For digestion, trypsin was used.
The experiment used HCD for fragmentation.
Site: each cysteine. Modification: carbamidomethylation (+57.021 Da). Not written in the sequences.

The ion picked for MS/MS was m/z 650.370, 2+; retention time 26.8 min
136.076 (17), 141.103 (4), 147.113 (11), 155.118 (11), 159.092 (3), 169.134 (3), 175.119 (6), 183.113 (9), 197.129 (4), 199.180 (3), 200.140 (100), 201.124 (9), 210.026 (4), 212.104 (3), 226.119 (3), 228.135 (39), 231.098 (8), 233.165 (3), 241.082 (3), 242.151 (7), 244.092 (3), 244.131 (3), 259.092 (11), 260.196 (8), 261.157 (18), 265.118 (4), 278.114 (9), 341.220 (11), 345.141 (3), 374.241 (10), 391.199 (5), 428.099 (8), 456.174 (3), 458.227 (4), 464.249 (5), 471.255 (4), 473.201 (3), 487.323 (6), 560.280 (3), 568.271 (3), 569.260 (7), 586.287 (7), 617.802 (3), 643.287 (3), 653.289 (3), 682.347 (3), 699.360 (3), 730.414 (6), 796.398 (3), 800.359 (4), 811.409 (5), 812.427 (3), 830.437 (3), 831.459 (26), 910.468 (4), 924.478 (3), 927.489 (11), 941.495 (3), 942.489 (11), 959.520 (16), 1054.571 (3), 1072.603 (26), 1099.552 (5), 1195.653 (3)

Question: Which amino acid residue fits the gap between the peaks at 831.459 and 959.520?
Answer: A residue mass of 128.059, that of glutamine (Q), matches the observed gap of 128.061.

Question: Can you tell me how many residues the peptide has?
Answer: 11 residues in total.

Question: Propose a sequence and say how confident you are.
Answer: NIIQTNELINK (very strong)

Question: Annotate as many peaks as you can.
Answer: 147.113 y1, 261.157 y2, 374.241 y3, 487.323 y4, 730.414 y6, 831.459 y7, 959.520 y8, 1072.603 y9, 228.135 b2, 341.220 b3, 244.131 y2-NH3, 942.489 y8-NH3, 471.255 y8-H2O++, 200.140 a2, 242.151 IQ internal, 244.092 NE internal, 345.141 TNE internal, 458.227 TNEL internal, 473.201 QTNE internal

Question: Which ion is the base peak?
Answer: It is a2 at m/z 200.140: the first 2 residues (NI), charge 1+, minus CO.

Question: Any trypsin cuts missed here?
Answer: No site was missed.